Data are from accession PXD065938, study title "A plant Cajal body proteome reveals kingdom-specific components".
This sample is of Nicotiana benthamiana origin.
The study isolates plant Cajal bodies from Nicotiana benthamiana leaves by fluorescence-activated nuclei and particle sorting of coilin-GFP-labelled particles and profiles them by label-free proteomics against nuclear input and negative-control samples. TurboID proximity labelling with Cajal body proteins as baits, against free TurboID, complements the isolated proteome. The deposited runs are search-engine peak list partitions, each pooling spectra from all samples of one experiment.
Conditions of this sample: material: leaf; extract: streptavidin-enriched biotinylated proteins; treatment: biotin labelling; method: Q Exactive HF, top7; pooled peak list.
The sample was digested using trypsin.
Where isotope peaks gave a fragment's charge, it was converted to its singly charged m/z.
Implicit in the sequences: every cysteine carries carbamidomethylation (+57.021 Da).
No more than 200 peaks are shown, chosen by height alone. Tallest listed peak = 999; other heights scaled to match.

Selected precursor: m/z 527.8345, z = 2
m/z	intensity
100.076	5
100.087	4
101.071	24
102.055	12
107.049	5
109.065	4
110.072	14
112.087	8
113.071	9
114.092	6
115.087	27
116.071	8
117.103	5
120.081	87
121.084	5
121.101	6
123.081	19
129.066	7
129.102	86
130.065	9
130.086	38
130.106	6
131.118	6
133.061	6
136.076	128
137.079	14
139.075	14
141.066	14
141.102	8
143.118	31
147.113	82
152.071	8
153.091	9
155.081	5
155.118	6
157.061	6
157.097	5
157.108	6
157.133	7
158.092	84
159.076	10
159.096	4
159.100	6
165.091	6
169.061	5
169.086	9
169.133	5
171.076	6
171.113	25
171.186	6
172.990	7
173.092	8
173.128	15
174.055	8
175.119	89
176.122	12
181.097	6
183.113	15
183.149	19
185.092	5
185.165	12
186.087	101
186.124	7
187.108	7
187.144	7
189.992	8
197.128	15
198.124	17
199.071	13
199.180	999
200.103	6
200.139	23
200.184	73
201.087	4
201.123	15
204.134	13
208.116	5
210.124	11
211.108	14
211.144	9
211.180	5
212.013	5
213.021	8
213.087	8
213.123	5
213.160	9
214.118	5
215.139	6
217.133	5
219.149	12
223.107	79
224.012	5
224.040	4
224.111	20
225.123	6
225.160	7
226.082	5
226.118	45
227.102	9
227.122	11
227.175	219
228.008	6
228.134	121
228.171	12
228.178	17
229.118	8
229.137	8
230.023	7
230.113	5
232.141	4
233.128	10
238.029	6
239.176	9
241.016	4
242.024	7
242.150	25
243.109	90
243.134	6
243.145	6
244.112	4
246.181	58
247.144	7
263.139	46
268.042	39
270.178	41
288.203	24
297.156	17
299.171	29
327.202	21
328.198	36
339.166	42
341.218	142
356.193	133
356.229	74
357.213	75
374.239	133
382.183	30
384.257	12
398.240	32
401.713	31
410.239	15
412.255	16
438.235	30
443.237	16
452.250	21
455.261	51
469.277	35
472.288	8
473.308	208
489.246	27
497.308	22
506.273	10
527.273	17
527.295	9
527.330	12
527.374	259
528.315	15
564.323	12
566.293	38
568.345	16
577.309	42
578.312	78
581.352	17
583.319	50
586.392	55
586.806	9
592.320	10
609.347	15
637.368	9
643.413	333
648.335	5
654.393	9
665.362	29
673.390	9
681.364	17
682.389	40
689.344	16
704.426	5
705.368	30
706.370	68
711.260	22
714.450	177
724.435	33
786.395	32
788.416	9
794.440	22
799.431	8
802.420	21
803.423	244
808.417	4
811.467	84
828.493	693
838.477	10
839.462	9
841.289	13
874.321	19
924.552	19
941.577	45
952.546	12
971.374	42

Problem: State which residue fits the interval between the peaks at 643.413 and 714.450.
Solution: Gap of 71.037 observed, consistent with residue mass 71.037 for alanine (A).

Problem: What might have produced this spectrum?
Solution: LINAGIVQVK
Reliability: 0.99

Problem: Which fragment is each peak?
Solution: 101.071 = Imm-Q, 129.066 = internal AG, 129.102 = y1-18, 130.086 = y1-17, 130.106 = y1-18 M+1, 143.118 = internal GI-28, 147.113 = y1, 158.092 = internal NA-28, 159.096 = internal NA-28 M+1, 171.113 = internal GI, 185.165 = internal IV-28, 186.087 = internal NA, 199.180 = a2, 200.139 = internal IN-28, 200.184 = a2 M+1, 213.160 = internal IV, 227.175 = b2, 228.134 = internal IN, 228.171 = y2-18, 242.150 = internal AGI, 243.109 = internal NAG, 244.112 = internal NAG M+1, 246.181 = y2, 299.171 = internal INA, 327.202 = internal VQV, 341.218 = b3, 356.193 = internal INAG, 356.229 = y3-18, 357.213 = y3-17, 374.239 = y3, 384.257 = a4, 398.240 = internal GIVQ, 412.255 = b4, 452.250 = b5-17, 469.277 = b5, 473.308 = y4, 586.392 = y5, 643.413 = y6, 714.450 = y7, 811.467 = y8-17, 828.493 = y8, 924.552 = y9-17, 941.577 = y9

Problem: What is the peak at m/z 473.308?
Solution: The peak at m/z 473.308 is assigned to y4, which represents the last 4 residues (VQVK), charge 1+.

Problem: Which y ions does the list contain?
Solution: y1, y2, y3, y4, y5, y6, y7, y8 and y9.

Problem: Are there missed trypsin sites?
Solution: No.